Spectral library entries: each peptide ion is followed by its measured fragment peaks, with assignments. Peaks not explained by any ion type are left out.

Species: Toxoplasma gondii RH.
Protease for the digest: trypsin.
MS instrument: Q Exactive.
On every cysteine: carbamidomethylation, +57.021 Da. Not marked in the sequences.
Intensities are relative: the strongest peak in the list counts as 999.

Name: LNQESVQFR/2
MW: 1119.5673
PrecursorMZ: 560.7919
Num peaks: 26
84.045 335 imm E-H2O
86.097 999 imm L/I
87.055 77 imm N
101.071 282 imm Q
102.055 66 imm E
112.087 40 imm R-NH3
120.081 352 imm F
157.109 56 y_1-H2O
158.092 165 y_1-NH3
175.119 662 y_1
200.139 57 a_2
211.108 159 b_2-NH3
228.135 238 b_2
240.098 37 internal QE-H2O
243.108 98 internal NQ
258.107 64 internal QE
322.189 180 y_2
339.165 87 b_3-NH3
433.217 75 y_3-NH3
438.220 101 y_7-H2O++
450.248 272 y_3
549.317 145 y_4
636.347 552 y_5
765.389 256 y_6
876.417 64 y_7-NH3
893.451 174 y_7
Chance of being right: 0.99